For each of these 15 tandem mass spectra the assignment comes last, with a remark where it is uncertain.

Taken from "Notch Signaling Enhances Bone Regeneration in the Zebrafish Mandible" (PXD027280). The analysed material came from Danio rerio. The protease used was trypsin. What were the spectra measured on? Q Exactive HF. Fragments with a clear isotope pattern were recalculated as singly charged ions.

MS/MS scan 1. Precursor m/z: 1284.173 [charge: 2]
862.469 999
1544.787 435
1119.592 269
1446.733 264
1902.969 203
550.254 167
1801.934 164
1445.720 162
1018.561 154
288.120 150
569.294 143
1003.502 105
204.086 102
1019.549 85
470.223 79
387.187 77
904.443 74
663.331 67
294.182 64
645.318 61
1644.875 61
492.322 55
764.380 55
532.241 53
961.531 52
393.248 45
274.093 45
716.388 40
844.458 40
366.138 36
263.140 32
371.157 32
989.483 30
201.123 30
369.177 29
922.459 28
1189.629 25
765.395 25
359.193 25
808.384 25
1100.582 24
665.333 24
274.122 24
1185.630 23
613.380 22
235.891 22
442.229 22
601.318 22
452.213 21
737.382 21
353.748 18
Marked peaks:
- int(TV), 201.123
- int(VY), 263.140
- b(3), 288.120
- y(2), 294.182
- a(4), 359.193
- b(4)-H2O, 369.177
- int(PSGE), 371.157
- b(4), 387.187
- y(3), 393.248
- int(PSGEV), 470.223
- y(4), 492.322
- b(5)-H2O, 532.241
- b(5), 550.254
- int(PSGEVV), 569.294
- b(6)-H2O, 645.318
- b(6), 663.331
- b(7), 764.380
- y(8)-H2O, 844.458
- y(8), 862.469
- b(9)-H2O, 904.443
- b(9), 922.459
- y(9), 961.531
- b(10)-H2O, 1003.502
- y(10), 1018.561
- y(11), 1119.592
- y(13), 1445.720
- b(13), 1446.733
- y(14), 1544.787
- y(17), 1801.934
- y(18), 1902.969
First choice: TADVYITGTVVYYTGVPSGEVVFK picked at isotope +2
Certainty: 90%
Elemental formula: C120H181N25O37
Calculated monoisotopic mass: 2564.3050 Da
Share of listed intensity explained: 85%
Backbone bonds with an ion: 15 of 23
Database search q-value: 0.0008
Taxon: Danio rerio

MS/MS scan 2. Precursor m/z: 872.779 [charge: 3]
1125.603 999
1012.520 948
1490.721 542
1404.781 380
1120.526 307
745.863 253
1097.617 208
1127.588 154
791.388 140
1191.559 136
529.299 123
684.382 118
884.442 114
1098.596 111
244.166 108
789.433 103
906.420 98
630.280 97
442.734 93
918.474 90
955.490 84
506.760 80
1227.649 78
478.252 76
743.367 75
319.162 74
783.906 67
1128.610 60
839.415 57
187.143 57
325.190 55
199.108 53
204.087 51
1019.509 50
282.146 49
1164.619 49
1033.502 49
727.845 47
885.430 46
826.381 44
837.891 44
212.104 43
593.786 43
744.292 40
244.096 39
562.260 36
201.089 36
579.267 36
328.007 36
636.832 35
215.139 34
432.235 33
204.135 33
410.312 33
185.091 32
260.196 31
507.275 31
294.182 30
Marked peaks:
- y(3)++, 187.143
- int(PT), 199.108
- y(2), 260.196
- b(9)++, 442.734
- b(10)++, 478.252
- b(11)++, 506.760
- b(7), 684.382
- y(14)++, 745.863
- y(7), 789.433
- b(9), 884.442
- y(8), 918.474
- b(10), 955.490
- b(11), 1012.520
- y(9), 1033.502
- y(10), 1120.526
- b(12), 1125.603
- y(11), 1191.559
- y(14), 1490.721
First choice: RAAVQSAAEAGIPTTASDESEEALLK picked at isotope +1
Certainty: 90%
Elemental formula: C109H183N31O43
Calculated monoisotopic mass: 2614.3086 Da
Share of listed intensity explained: 59%
Backbone bonds with an ion: 12 of 25
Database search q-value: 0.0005
Taxon: Danio rerio

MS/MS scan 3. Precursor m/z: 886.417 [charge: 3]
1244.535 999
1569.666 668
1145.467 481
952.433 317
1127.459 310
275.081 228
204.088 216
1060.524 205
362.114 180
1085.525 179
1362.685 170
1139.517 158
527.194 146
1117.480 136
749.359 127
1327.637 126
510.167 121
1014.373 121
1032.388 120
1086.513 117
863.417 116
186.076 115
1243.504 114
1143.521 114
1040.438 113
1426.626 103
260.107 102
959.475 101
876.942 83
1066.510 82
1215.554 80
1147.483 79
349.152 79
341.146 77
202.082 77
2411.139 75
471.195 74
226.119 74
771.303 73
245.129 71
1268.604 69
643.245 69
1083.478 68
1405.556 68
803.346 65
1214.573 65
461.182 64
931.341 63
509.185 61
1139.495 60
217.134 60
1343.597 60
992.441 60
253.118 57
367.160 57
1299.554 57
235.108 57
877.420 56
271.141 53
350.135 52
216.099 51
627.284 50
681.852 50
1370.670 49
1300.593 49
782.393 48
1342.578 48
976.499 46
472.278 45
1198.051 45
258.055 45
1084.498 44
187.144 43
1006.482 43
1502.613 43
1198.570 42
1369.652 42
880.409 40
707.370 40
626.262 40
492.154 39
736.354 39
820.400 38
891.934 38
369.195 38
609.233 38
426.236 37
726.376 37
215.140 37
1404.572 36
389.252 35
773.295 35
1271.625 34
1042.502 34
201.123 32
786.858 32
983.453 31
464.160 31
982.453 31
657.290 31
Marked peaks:
- a(2), 217.134
- b(2), 245.129
- y(3), 389.252
- b(4)-NH3, 471.195
- b(14)-NH3++, 786.858
- b(7), 803.346
- y(9), 1066.510
- y(19)++, 1084.498
- b(10), 1139.517
- y(11), 1268.604
- y(12), 1369.652
- y(21), 2411.139
First choice: FPQDSLDAHQFTTTINTM[+15.9949]SDNKK picked at isotope +2
Certainty: 65%

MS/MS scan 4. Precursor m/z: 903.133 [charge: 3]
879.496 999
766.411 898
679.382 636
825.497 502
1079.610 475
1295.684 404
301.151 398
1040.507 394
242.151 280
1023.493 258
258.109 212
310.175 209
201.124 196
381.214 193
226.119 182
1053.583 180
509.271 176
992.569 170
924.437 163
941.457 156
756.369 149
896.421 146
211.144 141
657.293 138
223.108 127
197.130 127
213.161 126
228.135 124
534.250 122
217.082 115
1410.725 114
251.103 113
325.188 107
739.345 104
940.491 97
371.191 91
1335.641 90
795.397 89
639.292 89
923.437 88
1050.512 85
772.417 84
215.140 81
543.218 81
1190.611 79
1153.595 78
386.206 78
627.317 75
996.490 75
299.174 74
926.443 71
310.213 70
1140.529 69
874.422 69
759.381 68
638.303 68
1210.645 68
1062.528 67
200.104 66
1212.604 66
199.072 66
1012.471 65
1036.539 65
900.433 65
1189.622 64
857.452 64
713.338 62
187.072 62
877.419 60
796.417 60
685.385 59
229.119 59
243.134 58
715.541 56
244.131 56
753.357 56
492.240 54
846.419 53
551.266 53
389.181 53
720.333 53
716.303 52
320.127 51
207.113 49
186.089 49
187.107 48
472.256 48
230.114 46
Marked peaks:
- int(NA), 186.089
- int(ES-H2O), 199.072
- int(QA), 200.104
- a(2), 201.124
- int(VL), 213.161
- int(ES), 217.082
- int(QV), 228.135
- b(2), 229.119
- int(QE-CO), 230.114
- int(LQ), 242.151
- int(QE), 258.109
- int(GLQ), 299.174
- y(2), 310.175
- int(LQE), 371.191
- y(3), 381.214
- int(SGLQ), 386.206
- y(4)-NH3, 492.240
- y(4), 509.271
- b(5)-H2O, 639.292
- b(5), 657.293
- y(6), 679.382
- b(6)-NH3, 739.345
- b(6), 756.369
- y(7), 766.411
- y(8), 879.496
- b(8)-H2O, 923.437
- b(8)-NH3, 924.437
- b(8), 941.457
- y(9), 992.569
- b(9)-NH3, 1023.493
- b(9), 1040.507
- y(10), 1079.610
- b(10), 1153.595
- y(12), 1295.684
- b(12), 1410.725
First choice: EVWNQVNAVLQESESILSGLQAYK picked at isotope +2
Certainty: 99%
Elemental formula: C120H189N31O40
Calculated monoisotopic mass: 2704.3708 Da
Share of listed intensity explained: 61%
Backbone bonds with an ion: 15 of 23
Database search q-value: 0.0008
Taxon: Danio rerio

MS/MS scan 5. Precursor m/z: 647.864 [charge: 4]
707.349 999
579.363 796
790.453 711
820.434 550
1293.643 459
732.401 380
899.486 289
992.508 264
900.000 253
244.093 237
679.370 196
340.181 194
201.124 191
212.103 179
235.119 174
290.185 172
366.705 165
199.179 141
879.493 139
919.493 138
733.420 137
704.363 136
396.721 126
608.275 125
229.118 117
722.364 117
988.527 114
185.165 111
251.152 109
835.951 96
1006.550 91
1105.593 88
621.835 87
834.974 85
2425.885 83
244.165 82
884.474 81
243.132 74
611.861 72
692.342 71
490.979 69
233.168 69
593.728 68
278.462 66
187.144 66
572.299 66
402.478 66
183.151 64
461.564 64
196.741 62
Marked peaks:
- int(SL), 201.124
- int(PN), 212.103
- int(PH), 235.119
- b(2), 244.093
- int(IH), 251.152
- y(5)++, 290.185
- y(5), 579.363
- b(5), 608.275
- y(11)++, 621.835
- b(6), 707.349
- b(13)-NH3++, 733.420
- y(7), 790.453
- b(7), 820.434
- y(15)++, 834.974
- b(16)++, 899.486
- b(8), 919.493
- b(9)-H2O, 988.527
- y(9), 992.508
- b(9), 1006.550
- y(10), 1105.593
First choice: DQIHNVLVSLLLHLSDPNPHVVK picked at isotope +1
Certainty: 99%
Elemental formula: C117H191N33O33
Calculated monoisotopic mass: 2586.4282 Da
Share of listed intensity explained: 60%
Backbone bonds with an ion: 11 of 22
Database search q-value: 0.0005
Taxon: Danio rerio

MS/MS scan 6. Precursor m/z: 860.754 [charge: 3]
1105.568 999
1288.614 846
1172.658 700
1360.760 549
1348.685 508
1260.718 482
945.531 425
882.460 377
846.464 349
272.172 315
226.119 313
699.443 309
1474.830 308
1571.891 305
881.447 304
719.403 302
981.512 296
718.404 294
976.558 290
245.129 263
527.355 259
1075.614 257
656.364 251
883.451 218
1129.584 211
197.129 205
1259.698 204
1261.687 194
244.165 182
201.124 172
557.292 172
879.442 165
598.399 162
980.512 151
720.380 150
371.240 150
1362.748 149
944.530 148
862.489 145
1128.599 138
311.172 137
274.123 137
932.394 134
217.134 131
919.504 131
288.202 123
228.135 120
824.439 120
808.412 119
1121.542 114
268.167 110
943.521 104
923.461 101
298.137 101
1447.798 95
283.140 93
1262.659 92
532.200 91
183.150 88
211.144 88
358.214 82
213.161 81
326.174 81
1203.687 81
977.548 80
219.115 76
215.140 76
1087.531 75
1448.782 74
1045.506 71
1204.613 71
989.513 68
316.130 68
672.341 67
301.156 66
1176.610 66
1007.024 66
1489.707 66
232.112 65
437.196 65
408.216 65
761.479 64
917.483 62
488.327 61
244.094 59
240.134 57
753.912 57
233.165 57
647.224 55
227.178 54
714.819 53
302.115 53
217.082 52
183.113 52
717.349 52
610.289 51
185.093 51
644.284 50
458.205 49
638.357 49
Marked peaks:
- y(5), 527.355
- y(6), 598.399
- y(7), 699.443
- y(15)++, 824.439
- y(8), 862.489
- y(16)++, 917.483
- b(7), 932.394
- y(9), 976.558
- y(10), 1075.614
- y(11), 1172.658
- y(12), 1259.698
First choice: VDWETDWPQYSPVNYTAPAVLK picked at isotope +1
Certainty: 90%
Elemental formula: C121H171N27O36
Calculated monoisotopic mass: 2578.2380 Da
Share of listed intensity explained: 16%
Backbone bonds with an ion: 10 of 21
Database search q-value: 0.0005
Taxon: Danio rerio

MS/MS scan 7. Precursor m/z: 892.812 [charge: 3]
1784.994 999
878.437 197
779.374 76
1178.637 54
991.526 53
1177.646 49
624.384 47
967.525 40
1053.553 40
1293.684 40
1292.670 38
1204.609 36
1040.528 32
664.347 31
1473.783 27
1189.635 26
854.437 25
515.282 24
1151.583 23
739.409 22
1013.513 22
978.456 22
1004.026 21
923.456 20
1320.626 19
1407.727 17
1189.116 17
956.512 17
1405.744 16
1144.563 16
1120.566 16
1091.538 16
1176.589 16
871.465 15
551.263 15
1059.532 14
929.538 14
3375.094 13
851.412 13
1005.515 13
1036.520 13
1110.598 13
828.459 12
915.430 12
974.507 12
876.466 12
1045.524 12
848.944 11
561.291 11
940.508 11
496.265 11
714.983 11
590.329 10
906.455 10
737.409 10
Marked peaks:
- y(5), 624.384
- y(6), 739.409
- y(7), 854.437
- y(8), 967.525
- y(17)++, 1004.026
- y(18)++, 1053.553
- y(10), 1177.646
- y(21)++, 1189.116
- y(11), 1292.670
- y(23)-H2O++, 1293.684
- y(12), 1405.744
First choice: ANISALVQN[+0.9840]VQMIDPILDDLNLHK picked at isotope +1
Certainty: 55%
Competing matches: ANISALVQ[+0.9840]NVQMIDPILDDLNLHK picked at isotope +1 (prob. 15%); ANISALVQNVQ[+0.9840]MIDPILDDLNLHK picked at isotope +1 (prob. 15%)
Taxon: Danio rerio

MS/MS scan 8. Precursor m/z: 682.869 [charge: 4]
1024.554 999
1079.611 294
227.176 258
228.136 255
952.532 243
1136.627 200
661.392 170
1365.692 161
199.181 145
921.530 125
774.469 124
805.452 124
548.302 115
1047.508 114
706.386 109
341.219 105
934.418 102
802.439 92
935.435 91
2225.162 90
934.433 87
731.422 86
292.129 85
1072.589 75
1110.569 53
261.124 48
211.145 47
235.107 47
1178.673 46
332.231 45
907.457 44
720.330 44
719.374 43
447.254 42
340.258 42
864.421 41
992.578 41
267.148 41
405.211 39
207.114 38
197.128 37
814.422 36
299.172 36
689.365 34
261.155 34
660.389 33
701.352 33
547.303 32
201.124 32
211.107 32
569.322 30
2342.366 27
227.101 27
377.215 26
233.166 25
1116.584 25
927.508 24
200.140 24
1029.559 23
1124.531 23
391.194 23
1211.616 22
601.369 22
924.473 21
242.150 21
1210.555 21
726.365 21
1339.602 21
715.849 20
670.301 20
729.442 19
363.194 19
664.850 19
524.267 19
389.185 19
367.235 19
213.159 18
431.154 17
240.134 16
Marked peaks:
- a(3), 200.140
- b(3), 228.136
- int(GAY), 292.129
- y(2), 332.231
- b(4), 391.194
- int(GAYL), 405.211
- y(3), 447.254
- y(4), 548.302
- y(5), 661.392
- y(6), 774.469
- y(7), 921.530
- y(8), 992.578
- y(9), 1079.611
- b(11), 1124.531
- y(10), 1178.673
- y(20), 2225.162
First choice: VGAYLPGAHEEVVDIVSAFILTDK[+57.0215]K
Certainty: 65%
Competing matches: VGAYLPGAHEEVVDIVSAFILTDKK[+57.0215] (prob. 5%)
Localization is not certain.

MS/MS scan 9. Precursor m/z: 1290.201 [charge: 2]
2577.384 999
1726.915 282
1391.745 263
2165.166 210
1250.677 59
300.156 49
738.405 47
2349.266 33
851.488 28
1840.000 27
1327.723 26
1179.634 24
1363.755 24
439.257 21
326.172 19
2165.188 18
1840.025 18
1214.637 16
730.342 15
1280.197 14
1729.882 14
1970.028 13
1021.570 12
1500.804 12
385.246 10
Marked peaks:
- b(3), 300.156
- int(PVE), 326.172
- int(TLAV), 385.246
- int(LPVE), 439.257
- b(7), 738.405
- b(8), 851.488
- y(9), 1021.570
- y(11), 1179.634
- b(11), 1214.637
- y(12), 1250.677
- parent-H2O++, 1280.197
- b(12), 1327.723
- y(13), 1363.755
- y(14), 1500.804
- y(16), 1726.915
- y(17), 1840.000
- y(20), 2165.166
- y(22), 2349.266
- parent, 2577.384
First choice: VEALPVELPEHIASASFETLAVVR picked at isotope +2
Certainty: 90%
Elemental formula: C117H189N29O36
Calculated monoisotopic mass: 2576.3850 Da
Share of listed intensity explained: 85%
Backbone bonds with an ion: 10 of 23
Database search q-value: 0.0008
Taxon: Danio rerio

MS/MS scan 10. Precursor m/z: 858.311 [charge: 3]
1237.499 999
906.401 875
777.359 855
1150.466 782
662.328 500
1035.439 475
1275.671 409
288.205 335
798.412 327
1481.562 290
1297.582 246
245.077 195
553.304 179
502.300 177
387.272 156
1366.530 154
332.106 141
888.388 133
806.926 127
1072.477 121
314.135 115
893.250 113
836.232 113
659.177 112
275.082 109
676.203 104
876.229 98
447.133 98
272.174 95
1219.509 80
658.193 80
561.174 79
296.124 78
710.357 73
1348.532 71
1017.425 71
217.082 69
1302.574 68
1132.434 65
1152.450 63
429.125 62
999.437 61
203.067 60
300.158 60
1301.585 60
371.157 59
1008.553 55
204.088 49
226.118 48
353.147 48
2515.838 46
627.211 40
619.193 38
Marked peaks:
- int(SD), 203.067
- int(TD), 217.082
- int(DE), 245.077
- b(2), 275.082
- y(2), 288.205
- int(PTD-H2O), 296.124
- int(PTD), 314.135
- b(3), 332.106
- int(GPTD), 371.157
- y(3), 387.272
- b(4)-H2O, 429.125
- b(4), 447.133
- y(4), 502.300
- b(5), 561.174
- b(6)-H2O, 658.193
- b(6)-NH3, 659.177
- y(5), 662.328
- b(6), 676.203
- y(6), 777.359
- b(7), 836.232
- b(8)-NH3, 876.229
- y(7)-H2O, 888.388
- b(8), 893.250
- y(7), 906.401
- y(8)-H2O, 1017.425
- y(8), 1035.439
- y(9), 1150.466
- y(10)-H2O, 1219.509
- y(10), 1237.499
- y(11)-H2O, 1348.532
- y(11), 1366.530
- y(12), 1481.562
First choice: C[+57.0215]NGDNDC[+57.0215]GPTDESDEEDC[+57.0215]DVIR picked at isotope +1
Certainty: 99%
Elemental formula: C95H146N30O48S3
Calculated monoisotopic mass: 2570.9068 Da
Share of listed intensity explained: 77%
Backbone bonds with an ion: 18 of 21
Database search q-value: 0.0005
Taxon: Danio rerio

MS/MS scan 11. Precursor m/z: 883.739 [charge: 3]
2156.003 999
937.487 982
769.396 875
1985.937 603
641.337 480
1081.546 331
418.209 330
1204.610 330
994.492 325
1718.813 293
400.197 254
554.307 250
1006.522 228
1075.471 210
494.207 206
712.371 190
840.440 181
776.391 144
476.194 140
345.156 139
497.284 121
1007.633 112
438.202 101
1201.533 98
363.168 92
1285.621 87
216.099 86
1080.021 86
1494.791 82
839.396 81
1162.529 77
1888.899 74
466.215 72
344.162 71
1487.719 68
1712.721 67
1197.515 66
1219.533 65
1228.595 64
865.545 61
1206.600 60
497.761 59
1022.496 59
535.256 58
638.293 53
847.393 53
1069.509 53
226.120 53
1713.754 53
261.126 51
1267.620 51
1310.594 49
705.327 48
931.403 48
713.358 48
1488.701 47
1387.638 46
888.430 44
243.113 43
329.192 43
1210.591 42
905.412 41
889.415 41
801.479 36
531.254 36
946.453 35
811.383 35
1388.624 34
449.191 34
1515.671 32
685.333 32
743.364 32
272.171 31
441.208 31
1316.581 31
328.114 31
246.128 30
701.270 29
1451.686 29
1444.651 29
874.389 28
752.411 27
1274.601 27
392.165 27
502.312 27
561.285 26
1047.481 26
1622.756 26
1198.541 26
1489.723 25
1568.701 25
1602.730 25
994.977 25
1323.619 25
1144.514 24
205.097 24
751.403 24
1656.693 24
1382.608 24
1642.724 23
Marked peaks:
- b(2), 205.097
- int(GAS), 216.099
- int(GPA), 226.120
- y(2), 272.171
- y(3), 329.192
- b(4)-H2O, 345.156
- b(4), 363.168
- int(P[+15.9949]GPP[+15.9949]G), 438.202
- int(PAGASG), 441.208
- a(5), 466.215
- b(5)-H2O, 476.194
- b(5), 494.207
- y(5), 497.284
- y(12)++, 497.761
- int(P[+15.9949]GPP[+15.9949]GP), 535.256
- y(6), 554.307
- y(7), 641.337
- y(8), 712.371
- y(9), 769.396
- y(19)++, 811.383
- y(10), 840.440
- b(9), 874.389
- y(21)++, 888.430
- b(10), 931.403
- y(11), 937.487
- y(12), 994.492
- y(25)-H2O++, 1069.509
- y(13), 1081.546
- b(13), 1198.541
- y(14), 1210.591
- y(15), 1267.620
- b(15), 1382.608
- y(17), 1451.686
- b(19), 1712.721
- y(20), 1718.813
- y(22), 1888.899
- y(23), 1985.937
- y(25), 2156.003
First choice: GFTGMP[+15.9949]GPP[+15.9949]GPP[+15.9949]GPSGESGPAGASGPAGPR
Certainty: 65%

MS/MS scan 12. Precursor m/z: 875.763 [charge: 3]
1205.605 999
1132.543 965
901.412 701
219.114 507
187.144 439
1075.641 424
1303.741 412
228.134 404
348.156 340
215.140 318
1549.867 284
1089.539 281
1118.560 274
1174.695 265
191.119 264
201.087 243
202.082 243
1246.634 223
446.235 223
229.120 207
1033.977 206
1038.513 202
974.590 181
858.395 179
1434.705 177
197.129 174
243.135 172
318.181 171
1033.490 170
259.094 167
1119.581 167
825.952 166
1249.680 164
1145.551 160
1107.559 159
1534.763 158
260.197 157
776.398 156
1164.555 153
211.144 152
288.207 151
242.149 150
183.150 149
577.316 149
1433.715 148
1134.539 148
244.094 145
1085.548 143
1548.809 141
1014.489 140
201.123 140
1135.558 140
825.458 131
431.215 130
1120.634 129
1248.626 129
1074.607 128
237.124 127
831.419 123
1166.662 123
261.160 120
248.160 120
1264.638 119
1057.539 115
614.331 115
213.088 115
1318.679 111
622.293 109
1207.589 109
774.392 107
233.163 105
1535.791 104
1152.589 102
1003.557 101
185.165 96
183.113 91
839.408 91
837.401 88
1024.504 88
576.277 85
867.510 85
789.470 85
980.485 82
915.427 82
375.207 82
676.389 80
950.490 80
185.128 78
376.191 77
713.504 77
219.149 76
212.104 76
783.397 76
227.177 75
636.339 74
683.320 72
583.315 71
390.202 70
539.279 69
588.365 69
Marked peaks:
- a(2), 191.119
- b(2), 219.114
- b(3), 318.181
- b(4), 446.235
- y(9)++, 576.277
- y(13)++, 774.392
- y(14)++, 831.419
- y(7), 901.412
- y(8)-CH4SO, 950.490
- y(8), 1014.489
- y(18)++, 1089.539
- y(9)-NH3, 1134.539
- y(10)-H2O, 1246.634
- y(10), 1264.638
- y(12)-NH3, 1433.715
First choice: AFVQLC[+57.0215]NENPSVLHLPEM[+15.9949]SFFK picked at isotope +2
Certainty: 75%
Competing matches: AFVQLC[+57.0215]NENPSVLHLP[+15.9949]EMSFFK picked at isotope +2 (prob. 10%)
Localization is not certain.
Taxon: Danio rerio

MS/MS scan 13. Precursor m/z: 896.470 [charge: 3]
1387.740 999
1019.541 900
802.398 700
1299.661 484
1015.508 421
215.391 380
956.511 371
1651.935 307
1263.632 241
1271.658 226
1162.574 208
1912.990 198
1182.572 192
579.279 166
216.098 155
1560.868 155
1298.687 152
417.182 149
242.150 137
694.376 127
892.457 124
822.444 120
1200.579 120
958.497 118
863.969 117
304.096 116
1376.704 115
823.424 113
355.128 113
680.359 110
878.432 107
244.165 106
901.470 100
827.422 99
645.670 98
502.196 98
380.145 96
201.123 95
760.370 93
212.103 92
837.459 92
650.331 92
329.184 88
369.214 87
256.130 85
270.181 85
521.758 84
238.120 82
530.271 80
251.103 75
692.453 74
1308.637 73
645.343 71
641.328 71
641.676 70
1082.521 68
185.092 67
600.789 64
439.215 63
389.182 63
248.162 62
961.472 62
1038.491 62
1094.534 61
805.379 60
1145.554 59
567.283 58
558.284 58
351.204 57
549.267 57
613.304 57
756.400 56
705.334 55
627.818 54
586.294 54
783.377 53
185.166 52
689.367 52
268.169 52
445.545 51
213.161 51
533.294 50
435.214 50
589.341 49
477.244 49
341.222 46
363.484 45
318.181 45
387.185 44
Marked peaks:
- y(2)-NH3, 201.123
- int(GPG), 212.103
- int(PAS-H2O), 238.120
- int(PAS), 256.130
- int(LNT), 329.184
- int(PASL), 369.214
- b(10)++, 521.758
- b(12)++, 600.789
- b(13)-H2O++, 641.328
- b(13)++, 650.331
- y(6), 694.376
- y(7), 823.424
- b(8), 827.422
- y(9), 1019.541
- b(12)-H2O, 1182.572
- b(12), 1200.579
- a(13), 1271.658
- b(13), 1299.661
- y(13), 1387.740
First choice: VRC[+57.0215]SGPGLNTTGVPASLPVEFTIDAK picked at isotope +1
Certainty: 90%
Elemental formula: C117H192N32O38S
Calculated monoisotopic mass: 2685.3796 Da
Share of listed intensity explained: 34%
Backbone bonds with an ion: 7 of 25
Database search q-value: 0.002
Taxon: Danio rerio

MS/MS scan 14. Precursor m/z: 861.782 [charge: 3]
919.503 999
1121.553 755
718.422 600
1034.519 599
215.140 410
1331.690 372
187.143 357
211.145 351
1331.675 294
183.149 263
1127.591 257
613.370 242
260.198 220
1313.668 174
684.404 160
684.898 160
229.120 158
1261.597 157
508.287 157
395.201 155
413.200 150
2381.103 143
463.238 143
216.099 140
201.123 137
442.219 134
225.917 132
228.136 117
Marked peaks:
- int(PL-CO), 183.149
- int(IT-CO), 187.143
- int(LS), 201.123
- int(PL), 211.145
- int(IT), 215.140
- a(3), 228.136
- y(3), 395.201
- int(PLSD), 413.200
- y(4), 508.287
- y(6), 718.422
- y(9), 919.503
- y(10), 1034.519
- y(11), 1121.553
- y(13)-H2O, 1313.668
- y(13), 1331.690
First choice: GPTFITLSWFTPLSDGGSPIIGYR picked at isotope +1
Certainty: 90%
Elemental formula: C122H180N28O34
Calculated monoisotopic mass: 2581.3217 Da
Share of listed intensity explained: 71%
Backbone bonds with an ion: 7 of 23
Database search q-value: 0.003
Taxon: Danio rerio

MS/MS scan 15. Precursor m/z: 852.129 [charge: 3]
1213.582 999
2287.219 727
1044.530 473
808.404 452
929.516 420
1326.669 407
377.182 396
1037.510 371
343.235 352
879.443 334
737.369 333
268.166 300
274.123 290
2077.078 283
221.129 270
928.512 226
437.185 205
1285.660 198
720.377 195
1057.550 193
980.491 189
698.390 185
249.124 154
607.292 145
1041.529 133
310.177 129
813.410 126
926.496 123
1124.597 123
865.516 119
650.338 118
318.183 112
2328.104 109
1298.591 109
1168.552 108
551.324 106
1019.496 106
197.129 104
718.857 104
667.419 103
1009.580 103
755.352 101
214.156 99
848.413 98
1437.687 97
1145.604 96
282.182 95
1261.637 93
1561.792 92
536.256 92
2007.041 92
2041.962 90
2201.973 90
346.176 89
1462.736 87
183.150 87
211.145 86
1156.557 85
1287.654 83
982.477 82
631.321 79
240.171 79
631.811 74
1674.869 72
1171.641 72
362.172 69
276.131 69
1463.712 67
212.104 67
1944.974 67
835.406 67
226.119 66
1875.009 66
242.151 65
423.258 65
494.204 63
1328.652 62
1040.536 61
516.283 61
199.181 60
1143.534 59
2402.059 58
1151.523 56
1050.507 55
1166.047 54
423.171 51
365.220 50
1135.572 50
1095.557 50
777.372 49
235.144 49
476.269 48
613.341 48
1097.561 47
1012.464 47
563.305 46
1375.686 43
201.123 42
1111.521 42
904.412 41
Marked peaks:
- a(3), 240.171
- b(3), 268.166
- int(PLA), 282.182
- y(3), 343.235
- b(4), 365.220
- int(PLAMTV), 613.341
- y(12)++, 631.321
- y(6), 667.419
- y(8), 865.516
- y(10), 1009.580
- b(21)-NH3++, 1041.529
- b(22)-H2O++, 1097.561
- y(11), 1124.597
- y(12), 1261.637
- y(13), 1375.686
- y(14), 1462.736
- y(15), 1561.792
- y(16), 1674.869
- y(18), 1875.009
- y(20), 2077.078
- y(22), 2287.219
First choice: PGLPLAMTVIVSNHDGSPTPNIPVK
Certainty: 95%
Elemental formula: C114H188N30O34S
Calculated monoisotopic mass: 2553.3625 Da
Share of listed intensity explained: 22%
Backbone bonds with an ion: 14 of 24
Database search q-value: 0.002